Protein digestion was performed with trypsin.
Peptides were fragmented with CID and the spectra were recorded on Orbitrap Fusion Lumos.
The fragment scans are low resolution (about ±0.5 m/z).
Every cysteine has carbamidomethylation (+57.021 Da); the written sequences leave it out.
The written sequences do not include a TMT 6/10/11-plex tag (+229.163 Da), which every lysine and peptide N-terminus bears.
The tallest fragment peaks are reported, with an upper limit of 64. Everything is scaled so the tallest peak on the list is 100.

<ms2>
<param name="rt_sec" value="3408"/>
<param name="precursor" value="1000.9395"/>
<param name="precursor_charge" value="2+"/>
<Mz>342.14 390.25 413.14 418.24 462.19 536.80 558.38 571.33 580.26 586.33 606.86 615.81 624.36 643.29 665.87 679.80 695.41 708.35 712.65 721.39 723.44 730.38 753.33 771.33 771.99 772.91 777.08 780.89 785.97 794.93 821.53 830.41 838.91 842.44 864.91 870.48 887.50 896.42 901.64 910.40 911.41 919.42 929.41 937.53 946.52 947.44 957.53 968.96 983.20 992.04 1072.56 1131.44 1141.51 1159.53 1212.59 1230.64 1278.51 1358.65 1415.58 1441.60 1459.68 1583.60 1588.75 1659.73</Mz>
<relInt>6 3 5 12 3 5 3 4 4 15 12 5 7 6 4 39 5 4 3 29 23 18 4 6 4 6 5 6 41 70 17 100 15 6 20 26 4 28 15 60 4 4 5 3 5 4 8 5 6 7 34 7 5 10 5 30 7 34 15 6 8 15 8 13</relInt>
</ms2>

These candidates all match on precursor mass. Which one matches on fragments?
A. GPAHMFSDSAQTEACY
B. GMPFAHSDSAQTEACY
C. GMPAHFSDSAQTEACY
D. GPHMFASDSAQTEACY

Best fit: C
Number of matched b and y ions: 26 for A, 26 for B, 31 for C and 24 for D.

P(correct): 0.99
Assignments: 342.14 -> y(2) | 390.25 -> a(2) | 413.14 -> y(3) | 418.24 -> b(2) | 536.80 -> b(8) 2+ | 558.38 -> a(4) | 580.26 -> b(9) 2+ | 586.33 -> b(4) | 606.86 -> b(10)-H2O 2+ | 615.81 -> b(10) 2+ | 643.29 -> y(5) | 679.80 -> b(11) 2+ | 695.41 -> a(5) | 708.35 -> y(12) 2+ | 721.39 -> b(12)-H2O 2+ | 723.44 -> b(5) | 730.38 -> b(12) 2+ | 753.33 -> y(6)-H2O | 771.33 -> y(6) | 785.97 -> b(13)-H2O 2+ | 794.93 -> b(13) 2+ | 821.53 -> b(14)-H2O 2+ | 830.41 -> b(14) 2+ | 870.48 -> b(6) | 901.64 -> b(15)-H2O 2+ | 910.40 -> b(15) 2+ | 957.53 -> b(7) | 992.04 -> parent-H2O 2+ | 1072.56 -> b(8) | 1131.44 -> y(10) | 1141.51 -> b(9)-H2O | 1159.53 -> b(9) | 1212.59 -> b(10)-H2O | 1230.64 -> b(10) | 1278.51 -> y(11) | 1358.65 -> b(11) | 1415.58 -> y(12) | 1441.60 -> b(12)-H2O | 1459.68 -> b(12) | 1583.60 -> y(14) | 1588.75 -> b(13) | 1659.73 -> b(14)